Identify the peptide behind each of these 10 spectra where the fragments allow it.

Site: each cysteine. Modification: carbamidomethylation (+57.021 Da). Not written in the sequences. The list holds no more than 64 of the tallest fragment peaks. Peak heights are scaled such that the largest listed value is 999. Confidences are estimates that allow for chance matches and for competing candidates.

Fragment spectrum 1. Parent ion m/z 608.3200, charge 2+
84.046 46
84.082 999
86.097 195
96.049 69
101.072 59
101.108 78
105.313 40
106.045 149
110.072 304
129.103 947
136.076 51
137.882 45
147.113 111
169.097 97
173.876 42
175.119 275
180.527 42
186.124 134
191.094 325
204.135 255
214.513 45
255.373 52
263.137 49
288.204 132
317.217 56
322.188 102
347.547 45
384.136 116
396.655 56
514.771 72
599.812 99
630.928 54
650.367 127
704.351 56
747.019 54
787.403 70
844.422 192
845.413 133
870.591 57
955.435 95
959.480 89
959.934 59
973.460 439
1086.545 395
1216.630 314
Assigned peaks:
- y1, 147.11
- y2, 204.14
- y3, 317.22
- y9, 959.48
- y1-H2O, 129.10
- y2-H2O, 186.12
- a1, 101.11
- prec-NH3++, 599.81
- immonium E-H2O, 84.05
- immonium K-NH3, 84.08
- immonium L/I, 86.10
- immonium Q, 101.07
Plausible peptides:
- KQGQENDVIGK: likely

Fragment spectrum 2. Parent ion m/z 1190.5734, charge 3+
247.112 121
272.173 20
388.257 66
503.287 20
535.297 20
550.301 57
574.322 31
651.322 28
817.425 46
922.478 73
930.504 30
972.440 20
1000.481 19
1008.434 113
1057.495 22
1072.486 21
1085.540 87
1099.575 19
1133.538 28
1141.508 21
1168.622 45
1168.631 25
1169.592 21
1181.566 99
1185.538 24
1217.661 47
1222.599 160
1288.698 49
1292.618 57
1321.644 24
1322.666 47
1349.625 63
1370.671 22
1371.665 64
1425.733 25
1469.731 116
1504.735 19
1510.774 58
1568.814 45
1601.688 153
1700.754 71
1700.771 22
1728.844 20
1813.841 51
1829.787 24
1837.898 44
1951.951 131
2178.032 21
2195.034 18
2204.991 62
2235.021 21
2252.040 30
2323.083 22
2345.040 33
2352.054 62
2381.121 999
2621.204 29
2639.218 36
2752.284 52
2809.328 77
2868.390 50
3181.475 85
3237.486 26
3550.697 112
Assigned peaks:
- y4, 388.26
- y5, 503.29
- y6, 574.32
- y8, 817.43
- y9, 930.50
- y12, 1217.66
- y13, 1288.70
- y14, 1425.73
- b11, 1133.54
- b13, 1349.63
- b15, 1601.69
- b16, 1700.75
- b17, 1813.84
- b20++, 1072.49
- b22, 2352.05
- b25, 2639.22
- b26, 2752.28
- b27, 2809.33
- b30, 3181.48
- y30-NH3, 3237.49
- b25-H2O, 2621.20
Plausible peptides:
- GGLSGYPSREESEHDVIENSHASTVLGWADGLAK selected as M+1: very likely
Formula: C153H234N44O55
Explained intensity: 26%

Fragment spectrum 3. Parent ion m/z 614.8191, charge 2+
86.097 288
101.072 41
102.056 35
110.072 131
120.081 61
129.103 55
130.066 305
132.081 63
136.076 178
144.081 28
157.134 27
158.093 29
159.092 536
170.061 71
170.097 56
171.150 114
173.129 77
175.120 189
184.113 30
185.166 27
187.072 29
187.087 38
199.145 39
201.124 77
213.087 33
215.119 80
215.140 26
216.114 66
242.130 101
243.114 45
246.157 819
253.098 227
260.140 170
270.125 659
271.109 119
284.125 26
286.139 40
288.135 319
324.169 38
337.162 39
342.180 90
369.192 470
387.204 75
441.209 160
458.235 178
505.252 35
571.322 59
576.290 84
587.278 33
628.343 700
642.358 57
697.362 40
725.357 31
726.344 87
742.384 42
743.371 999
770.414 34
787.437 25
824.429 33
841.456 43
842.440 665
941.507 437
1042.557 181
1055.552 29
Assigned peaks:
- y1, 175.12
- y2, 246.16
- y4, 458.24
- y5, 571.32
- y6, 628.34
- y7, 743.37
- y8, 842.44
- y9, 941.51
- y10, 1042.56
- b2, 288.14
- b3, 387.20
- y1-NH3, 158.09
- y4-NH3, 441.21
- y7-H2O, 725.36
- y7-NH3, 726.34
- y8-H2O, 824.43
- b2-H2O, 270.13
- b3-H2O, 369.19
- a2, 260.14
- internal VV-CO, 171.15
- internal TV-CO, 173.13
- internal DA, 187.07
- internal VV, 199.15
- internal TV, 201.12
- internal PD, 213.09
- internal PDA, 284.13
- internal N[Deamidated]GL, 286.14
- immonium L/I, 86.10
- immonium W, 159.09
Plausible peptides:
- WTVVN[Deamidated]GLPDAR: near certain
Formula: C55H85N15O17
Explained intensity: 76%

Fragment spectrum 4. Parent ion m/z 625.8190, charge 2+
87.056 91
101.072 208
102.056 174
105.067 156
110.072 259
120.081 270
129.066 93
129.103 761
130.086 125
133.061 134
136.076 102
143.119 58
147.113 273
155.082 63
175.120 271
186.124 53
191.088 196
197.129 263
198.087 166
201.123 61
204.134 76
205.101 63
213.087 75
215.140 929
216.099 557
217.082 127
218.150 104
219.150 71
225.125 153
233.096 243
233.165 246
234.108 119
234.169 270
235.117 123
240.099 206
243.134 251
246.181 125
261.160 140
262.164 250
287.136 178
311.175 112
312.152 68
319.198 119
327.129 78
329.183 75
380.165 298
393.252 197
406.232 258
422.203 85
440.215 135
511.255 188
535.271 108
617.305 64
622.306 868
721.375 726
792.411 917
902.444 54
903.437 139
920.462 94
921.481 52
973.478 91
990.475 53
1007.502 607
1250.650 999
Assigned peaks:
- y1, 147.11
- y2, 218.15
- y3, 319.20
- y4, 406.23
- y5, 535.27
- y6, 622.31
- y7, 721.38
- y8, 792.41
- y9, 920.46
- y10, 1007.50
- b2, 243.13
- y1-H2O, 129.10
- y1-NH3, 130.09
- y2-NH3, 201.12
- y9-NH3, 903.44
- y10-NH3, 990.48
- b2-H2O, 225.13
- b3-H2O, 312.15
- b4-H2O, 440.22
- b5-H2O, 511.26
- a1, 102.06
- a2, 215.14
- internal SQ-H2O, 198.09
- internal SQ, 216.10
- internal SE, 217.08
- internal SQA, 287.14
- internal LSQ, 329.18
- immonium Q, 101.07
Plausible peptides:
- ELSQAVSESTAK selected as M+1: near certain
Formula: C51H88N14O22
Explained intensity: 58%

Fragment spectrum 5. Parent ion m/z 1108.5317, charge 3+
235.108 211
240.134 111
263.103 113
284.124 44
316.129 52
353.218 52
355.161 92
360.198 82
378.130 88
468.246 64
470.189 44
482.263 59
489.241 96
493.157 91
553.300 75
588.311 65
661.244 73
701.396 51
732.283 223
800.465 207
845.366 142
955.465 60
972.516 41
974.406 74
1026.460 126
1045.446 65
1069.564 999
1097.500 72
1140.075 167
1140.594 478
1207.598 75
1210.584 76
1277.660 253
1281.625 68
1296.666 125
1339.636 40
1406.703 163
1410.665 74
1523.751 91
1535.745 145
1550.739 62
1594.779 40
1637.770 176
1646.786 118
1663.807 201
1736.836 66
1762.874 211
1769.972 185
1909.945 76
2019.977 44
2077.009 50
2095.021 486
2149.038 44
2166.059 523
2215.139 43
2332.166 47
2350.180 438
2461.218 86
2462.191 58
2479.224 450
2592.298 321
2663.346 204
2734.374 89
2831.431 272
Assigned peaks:
- y3, 360.20
- y4, 489.24
- y5, 588.31
- y6, 701.40
- y7, 800.47
- y9, 972.52
- y10, 1069.56
- y11, 1140.59
- y12, 1277.66
- y13, 1406.70
- y14, 1535.75
- y15, 1663.81
- y16, 1762.87
- y17, 1909.95
- y17++, 955.47
- y19, 2095.02
- y20, 2166.06
- y21++, 1140.08
- y22, 2350.18
- y23, 2479.22
- y24, 2592.30
- y24++, 1296.67
- y25, 2663.35
- y26, 2734.37
- y27, 2831.43
- b2, 263.10
- b3, 378.13
- b4, 493.16
- b6, 661.24
- b7, 732.28
- b8, 845.37
- b9, 974.41
- b10, 1045.45
- y15-NH3, 1646.79
- y18-H2O, 2019.98
- y19-H2O, 2077.01
- y20-NH3, 2149.04
- y22-H2O, 2332.17
- y23-H2O, 2461.22
- y23-NH3, 2462.19
- a2, 235.11
- internal PAA, 240.13
- internal DPA, 284.12
- internal PAAL, 353.22
- internal DPAA, 355.16
- internal PAALE, 482.26
- internal PAALEA, 553.30
Plausible peptides:
- DFDDPAALEALAGQFVQEEHAPGDVLVEQGR: very likely
Formula: C145H219N39O51
Explained intensity: 86%

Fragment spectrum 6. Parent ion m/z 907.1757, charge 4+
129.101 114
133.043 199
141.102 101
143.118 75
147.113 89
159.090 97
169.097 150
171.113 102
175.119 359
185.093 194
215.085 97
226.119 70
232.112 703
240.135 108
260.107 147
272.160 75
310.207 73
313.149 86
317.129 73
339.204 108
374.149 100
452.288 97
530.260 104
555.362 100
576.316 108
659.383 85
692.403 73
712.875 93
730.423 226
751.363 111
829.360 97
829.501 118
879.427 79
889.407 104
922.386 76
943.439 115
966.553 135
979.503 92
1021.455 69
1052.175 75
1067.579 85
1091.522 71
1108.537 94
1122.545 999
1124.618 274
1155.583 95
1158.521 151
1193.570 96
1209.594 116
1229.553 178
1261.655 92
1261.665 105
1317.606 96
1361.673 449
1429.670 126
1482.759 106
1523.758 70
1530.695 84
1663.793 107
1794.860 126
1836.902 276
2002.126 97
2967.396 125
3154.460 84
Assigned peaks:
- y1, 175.12
- y7, 659.38
- y8, 730.42
- y9, 829.50
- y10, 966.55
- y12, 1124.62
- y13, 1261.67
- y14++, 712.88
- y18, 1836.90
- y28, 2967.40
- b2, 260.11
- b3, 317.13
- b4, 374.15
- b9-H2O, 829.36
- a1, 133.04
- a2, 232.11
- internal PGA, 226.12
- internal GTI, 272.16
- internal SPGA, 313.15
- immonium W, 159.09
Plausible peptides:
- CVGGVADTSPGAWRPYDPAEDYHGTHVAGTIAAAR: very likely
Formula: C157H233N47O51S
Explained intensity: 38%
Peptide ends: one end was not made by the enzyme

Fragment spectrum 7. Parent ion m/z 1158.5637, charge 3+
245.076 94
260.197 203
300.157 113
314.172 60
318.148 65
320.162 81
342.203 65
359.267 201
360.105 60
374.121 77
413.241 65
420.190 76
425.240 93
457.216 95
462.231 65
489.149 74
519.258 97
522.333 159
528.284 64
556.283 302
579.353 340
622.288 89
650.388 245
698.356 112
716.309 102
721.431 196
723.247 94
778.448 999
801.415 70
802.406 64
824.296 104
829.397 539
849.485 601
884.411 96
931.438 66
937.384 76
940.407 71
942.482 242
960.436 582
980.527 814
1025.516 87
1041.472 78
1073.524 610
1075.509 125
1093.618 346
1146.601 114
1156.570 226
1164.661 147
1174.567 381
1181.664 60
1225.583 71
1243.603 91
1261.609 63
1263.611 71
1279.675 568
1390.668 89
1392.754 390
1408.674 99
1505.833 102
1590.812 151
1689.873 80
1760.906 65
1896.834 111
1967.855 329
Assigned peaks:
- y2, 260.20
- y3, 359.27
- y4, 522.33
- y5, 579.35
- y6, 650.39
- y7, 721.43
- y8, 778.45
- y9, 849.49
- y9++, 425.24
- y10, 980.53
- y11, 1093.62
- y12, 1164.66
- y13, 1279.68
- y14, 1392.75
- y15, 1505.83
- b4, 457.22
- b5, 556.28
- b6, 716.31
- b7, 829.40
- b8, 960.44
- b9, 1073.52
- b10, 1174.57
- b11, 1261.61
- b12, 1408.67
- b16, 1896.83
- b17, 1967.86
- b10-H2O, 1156.57
- b11-H2O, 1243.60
- b12-H2O, 1390.67
- a5, 528.28
- internal DE, 245.08
- internal LDA, 300.16
- internal EAL, 314.17
- internal GYV, 320.16
- internal LLD, 342.20
- internal DDE, 360.11
- internal DEE, 374.12
- internal ALLD, 413.24
- internal DDEE, 489.15
- internal PDLVCL, 698.36
Plausible peptides:
- MPDLVCLMLTSFDDEEALLDAIMAGAAGYVLK selected as M+1: very likely
Formula: C153H246N34O49S4
Explained intensity: 82%

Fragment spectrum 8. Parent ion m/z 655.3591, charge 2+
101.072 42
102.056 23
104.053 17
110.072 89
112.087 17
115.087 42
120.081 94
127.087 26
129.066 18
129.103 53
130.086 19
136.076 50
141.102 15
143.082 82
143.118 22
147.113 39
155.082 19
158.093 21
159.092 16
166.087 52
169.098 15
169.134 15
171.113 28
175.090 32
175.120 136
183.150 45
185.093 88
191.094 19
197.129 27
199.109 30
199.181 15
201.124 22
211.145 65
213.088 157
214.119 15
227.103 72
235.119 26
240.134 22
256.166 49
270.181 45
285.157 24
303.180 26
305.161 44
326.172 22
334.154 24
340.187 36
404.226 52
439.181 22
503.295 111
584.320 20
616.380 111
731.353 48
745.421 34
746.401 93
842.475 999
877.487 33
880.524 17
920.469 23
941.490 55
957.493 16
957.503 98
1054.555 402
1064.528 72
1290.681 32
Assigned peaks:
- y1, 175.12
- y3, 303.18
- y4, 404.23
- y5, 503.30
- y6, 616.38
- y7, 745.42
- y8, 842.48
- y9, 957.50
- y10, 1054.56
- y11++, 584.32
- b2, 143.08
- b3, 256.17
- y1-NH3, 158.09
- a2, 115.09
- internal GA-CO, 101.07
- internal GA, 129.07
- internal LP-CO, 183.15
- internal PD-CO, 185.09
- internal PE-CO, 199.11
- internal VT, 201.12
- internal LP, 211.15
- internal PD, 213.09
- internal PE, 227.10
- internal LPD, 326.17
- internal PEI, 340.19
- internal PDPE, 439.18
- immonium E, 102.06
- immonium R-NH3, 112.09
Plausible peptides:
- AALPDPEIVTGAR: near certain
Formula: C57H96N16O19
Explained intensity: 69%

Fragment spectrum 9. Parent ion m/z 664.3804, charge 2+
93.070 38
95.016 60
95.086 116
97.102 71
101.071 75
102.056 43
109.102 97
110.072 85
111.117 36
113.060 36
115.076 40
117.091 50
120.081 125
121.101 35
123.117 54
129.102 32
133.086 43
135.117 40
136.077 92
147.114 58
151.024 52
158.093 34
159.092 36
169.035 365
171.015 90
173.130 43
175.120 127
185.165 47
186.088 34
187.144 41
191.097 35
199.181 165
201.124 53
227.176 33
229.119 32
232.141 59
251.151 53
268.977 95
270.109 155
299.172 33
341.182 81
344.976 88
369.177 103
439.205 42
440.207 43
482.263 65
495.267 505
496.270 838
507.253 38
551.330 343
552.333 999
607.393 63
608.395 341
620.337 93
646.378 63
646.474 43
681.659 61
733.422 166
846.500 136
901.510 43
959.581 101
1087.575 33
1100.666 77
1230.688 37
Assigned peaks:
- y1, 175.12
- y2, 232.14
- y5, 507.25
- y6, 620.34
- y7, 733.42
- y8, 846.50
- y9, 959.58
- b3, 270.11
- b4, 369.18
- b5, 482.26
- y1-NH3, 158.09
- a4, 341.18
Plausible peptides:
- PGDVLLLLSTSGR: near certain
Formula: C58H102N16O19
Explained intensity: 16%

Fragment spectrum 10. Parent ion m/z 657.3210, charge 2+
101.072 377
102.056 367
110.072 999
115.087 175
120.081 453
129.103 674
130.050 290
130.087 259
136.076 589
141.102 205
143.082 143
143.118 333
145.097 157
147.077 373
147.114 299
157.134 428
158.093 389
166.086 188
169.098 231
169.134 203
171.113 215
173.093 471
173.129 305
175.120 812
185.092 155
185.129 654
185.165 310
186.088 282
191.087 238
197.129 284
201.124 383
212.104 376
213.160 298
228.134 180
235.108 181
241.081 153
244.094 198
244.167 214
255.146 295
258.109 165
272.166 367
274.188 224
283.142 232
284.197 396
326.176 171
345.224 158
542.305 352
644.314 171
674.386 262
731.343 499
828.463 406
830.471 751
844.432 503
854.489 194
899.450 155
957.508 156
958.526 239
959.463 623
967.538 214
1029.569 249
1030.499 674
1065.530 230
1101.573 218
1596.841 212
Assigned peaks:
- y1, 175.12
- y5, 644.31
- y6, 731.34
- y7, 844.43
- y8, 959.46
- y9, 1030.50
- b3, 212.10
- b4, 283.14
- y1-NH3, 158.09
- y2-NH3, 255.15
- internal AAD, 258.11
- immonium E, 102.06
Plausible peptides:
- GGPAADLSGEWPR selected as M+1: near certain
Formula: C57H85N17O19
Explained intensity: 24%

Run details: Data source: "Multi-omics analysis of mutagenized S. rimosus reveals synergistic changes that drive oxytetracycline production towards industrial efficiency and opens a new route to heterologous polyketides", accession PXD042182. Organism(s): Streptomyces rimosus subsp. rimosus. Cleaved with trypsin. Instrument of acquisition: Q Exactive HF. Fragment m/z values are singly charged equivalents where a charge could be assigned, and as recorded otherwise.